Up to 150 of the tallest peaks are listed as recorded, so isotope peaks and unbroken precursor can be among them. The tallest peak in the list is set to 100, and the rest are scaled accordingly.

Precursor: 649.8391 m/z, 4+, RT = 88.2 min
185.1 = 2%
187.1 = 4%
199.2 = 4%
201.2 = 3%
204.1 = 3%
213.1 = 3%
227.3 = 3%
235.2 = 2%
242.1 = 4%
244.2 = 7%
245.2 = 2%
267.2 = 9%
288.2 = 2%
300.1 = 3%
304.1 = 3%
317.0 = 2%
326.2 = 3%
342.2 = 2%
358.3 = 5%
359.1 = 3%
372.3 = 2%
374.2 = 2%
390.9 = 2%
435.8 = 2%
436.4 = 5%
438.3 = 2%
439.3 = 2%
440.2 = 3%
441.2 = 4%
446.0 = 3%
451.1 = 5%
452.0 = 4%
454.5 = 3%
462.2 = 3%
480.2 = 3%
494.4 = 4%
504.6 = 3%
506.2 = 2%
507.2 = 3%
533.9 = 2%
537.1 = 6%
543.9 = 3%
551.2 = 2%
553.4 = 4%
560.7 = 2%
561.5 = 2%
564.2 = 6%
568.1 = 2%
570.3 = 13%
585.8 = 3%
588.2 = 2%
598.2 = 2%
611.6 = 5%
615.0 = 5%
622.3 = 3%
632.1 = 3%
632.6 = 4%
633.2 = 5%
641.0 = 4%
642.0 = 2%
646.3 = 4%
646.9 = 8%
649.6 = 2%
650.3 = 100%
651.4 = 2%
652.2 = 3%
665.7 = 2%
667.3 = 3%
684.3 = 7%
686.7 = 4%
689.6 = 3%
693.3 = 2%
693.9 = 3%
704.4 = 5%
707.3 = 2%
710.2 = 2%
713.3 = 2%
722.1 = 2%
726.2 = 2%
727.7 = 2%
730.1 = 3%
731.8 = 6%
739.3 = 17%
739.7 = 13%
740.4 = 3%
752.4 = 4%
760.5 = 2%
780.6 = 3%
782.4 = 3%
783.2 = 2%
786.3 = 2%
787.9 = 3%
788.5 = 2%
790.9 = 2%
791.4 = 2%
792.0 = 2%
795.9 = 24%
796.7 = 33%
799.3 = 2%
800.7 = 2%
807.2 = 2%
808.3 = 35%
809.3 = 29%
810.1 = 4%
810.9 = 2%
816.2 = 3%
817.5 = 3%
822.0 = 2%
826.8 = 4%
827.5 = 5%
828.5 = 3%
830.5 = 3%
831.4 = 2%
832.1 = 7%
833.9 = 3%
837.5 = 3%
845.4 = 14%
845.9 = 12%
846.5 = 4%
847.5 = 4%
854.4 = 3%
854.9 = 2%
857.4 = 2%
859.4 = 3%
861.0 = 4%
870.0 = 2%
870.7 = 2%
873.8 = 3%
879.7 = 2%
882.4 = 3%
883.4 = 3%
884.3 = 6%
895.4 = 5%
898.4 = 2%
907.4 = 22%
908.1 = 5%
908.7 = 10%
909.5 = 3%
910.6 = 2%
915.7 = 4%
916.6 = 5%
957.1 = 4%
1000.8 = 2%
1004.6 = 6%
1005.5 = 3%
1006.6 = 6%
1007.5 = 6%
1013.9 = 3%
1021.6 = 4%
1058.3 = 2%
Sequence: RFFIEDVVLANHPNLFNPDNPK (almost certain)
Modified residues: none
Formula: C120H178N32O33
Mass error: +1.5 ppm
Share of listed intensity explained: 23%
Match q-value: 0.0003
From protein: Double-strand break repair protein MRE11 (Mre11, Q61216)
Species: Mus musculus
Ion assignments: y(2) at 244.2, y(3) at 358.3, y(5) at 570.3, y(6) at 684.3, y(11)++ at 646.9, y(13)++ at 739.3, y(14)++ at 795.9, y(15)++ at 845.4, b(2) at 304.1, b(3) at 451.1, b(6) at 808.3, b(7) at 907.4, b(8) at 1006.6, b(15)++ at 883.4, b(16)++ at 957.1, b(17)++ at 1013.9

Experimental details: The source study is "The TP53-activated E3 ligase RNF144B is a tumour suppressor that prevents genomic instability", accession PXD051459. The sample was taken from Mus musculus. Sample conditions: material: oncogene-expressing (E1A, HRas G12V) mouse embryonic fibroblasts; genotype: control shRNA (Renilla); medium: DMEM with 10% FBS. Protease used: trypsin. The mass spectrometer used was Orbitrap Eclipse, with HCD as the fragmentation method. Expect fragment mass errors of up to 0.5 m/z.